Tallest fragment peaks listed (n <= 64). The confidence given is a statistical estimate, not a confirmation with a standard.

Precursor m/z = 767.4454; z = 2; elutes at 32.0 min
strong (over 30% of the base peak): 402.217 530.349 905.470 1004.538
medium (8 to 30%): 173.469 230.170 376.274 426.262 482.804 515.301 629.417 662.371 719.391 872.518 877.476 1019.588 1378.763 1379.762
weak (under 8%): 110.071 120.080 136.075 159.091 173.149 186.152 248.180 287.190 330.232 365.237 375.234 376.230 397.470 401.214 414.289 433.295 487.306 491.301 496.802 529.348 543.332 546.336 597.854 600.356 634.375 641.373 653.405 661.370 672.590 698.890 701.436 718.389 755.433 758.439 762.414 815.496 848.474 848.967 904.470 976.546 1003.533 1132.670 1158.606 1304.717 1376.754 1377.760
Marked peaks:
ion	m/z
y1 +K[+229.1629]	376.27
y2 +G	433.30
y3 +P	530.35
y4 +V	629.42
y5 +W	815.50
y6 +G	872.52
y7 +F	1019.59
y8 +I	1132.67
b1 +[+229.1629]-G	287.19
b2 +D	402.22
b3 +I	515.30
b4 +F	662.37
b5 +G	719.39
b6 +W	905.47
b7 +V	1004.54
b9 +PG	1158.61
a3	487.31
a4	634.38
a6	877.48
a7	976.55
precursor-H2O 2+	758.44
Imm-F	120.08
Imm-W	159.09
cleaved tag	230.17
Leading candidate: [+229.1629]-GDIFGWVPGK[+229.1629], probability 99%
PTMs: a TMT 6/10/11-plex tag on the N-terminus and a TMT 6/10/11-plex tag on K10; Precursor error: +0.4 ppm; Explained intensity: 72%; From protein: Secreted protein (CTHT_0071970, G0SFS7); Residues: 315-324; Species: Chaetomium thermophilum; Neutral mass: 1532.876 Da; Residues whose order the peaks leave open: none

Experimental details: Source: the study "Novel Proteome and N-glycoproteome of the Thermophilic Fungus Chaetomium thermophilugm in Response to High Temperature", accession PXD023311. Taxonomy: Thermochaetoides thermophila. Conditions of this sample: strain: CGMCC 3.17990; material: mycelium; medium: CCM medium; time: 3 days growth; temperature: 30, 50 and 55 °C mixed in one TMT set; fraction: 2. The digest was prepared with trypsin. Spectra were acquired by HCD fragmentation; the instrument was Q Exactive Plus.